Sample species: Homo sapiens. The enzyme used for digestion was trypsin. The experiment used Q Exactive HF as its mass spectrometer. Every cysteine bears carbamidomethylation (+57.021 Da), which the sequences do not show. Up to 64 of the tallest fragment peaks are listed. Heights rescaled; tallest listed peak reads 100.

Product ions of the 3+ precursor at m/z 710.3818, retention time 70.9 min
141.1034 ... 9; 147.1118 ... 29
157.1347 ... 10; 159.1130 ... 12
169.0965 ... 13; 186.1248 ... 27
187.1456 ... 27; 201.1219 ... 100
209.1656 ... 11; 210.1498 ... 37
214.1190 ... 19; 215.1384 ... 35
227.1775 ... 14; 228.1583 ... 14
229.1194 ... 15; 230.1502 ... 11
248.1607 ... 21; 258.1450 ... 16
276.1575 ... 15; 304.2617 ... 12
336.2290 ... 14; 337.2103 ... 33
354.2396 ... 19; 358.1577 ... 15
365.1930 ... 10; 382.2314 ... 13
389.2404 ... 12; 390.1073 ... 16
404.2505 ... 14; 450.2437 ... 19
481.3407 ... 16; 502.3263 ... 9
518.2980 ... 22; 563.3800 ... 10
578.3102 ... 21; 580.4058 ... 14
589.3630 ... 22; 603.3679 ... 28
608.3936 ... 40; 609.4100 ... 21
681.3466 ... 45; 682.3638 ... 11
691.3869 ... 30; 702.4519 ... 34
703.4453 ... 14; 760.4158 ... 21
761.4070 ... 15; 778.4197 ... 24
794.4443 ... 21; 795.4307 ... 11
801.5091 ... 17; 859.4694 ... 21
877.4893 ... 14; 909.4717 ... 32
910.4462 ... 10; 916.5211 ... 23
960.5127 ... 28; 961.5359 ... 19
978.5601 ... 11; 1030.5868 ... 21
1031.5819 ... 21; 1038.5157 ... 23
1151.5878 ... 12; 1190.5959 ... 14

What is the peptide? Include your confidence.
- NVVHQLSVTLEDLYNGVTK - 99%

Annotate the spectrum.
  147.1118 y1
  248.1607 y2
  404.2505 y4
  518.2980 y5
  681.3466 y6
  794.4443 y7
  909.4717 y8
  1038.5157 y9
  1151.5878 y10
  214.1190 b2
  450.2437 b4
  578.3102 b5
  691.3869 b6
  778.4197 b7
  877.4893 b8
  230.1502 y2-H2O
  760.4158 b7-H2O
  761.4070 b7-NH3
  859.4694 b8-H2O
  960.5127 b9-H2O
  186.1248 a2
  258.1450 internal-GVT
  365.1930 internal-VHQ

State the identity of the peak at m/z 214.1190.
The peak at m/z 214.1190 is the ion b2, which here means the first 2 residues (NV), charge 1+.

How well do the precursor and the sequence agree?
The expected m/z is 710.3794, making the error +3.3 ppm.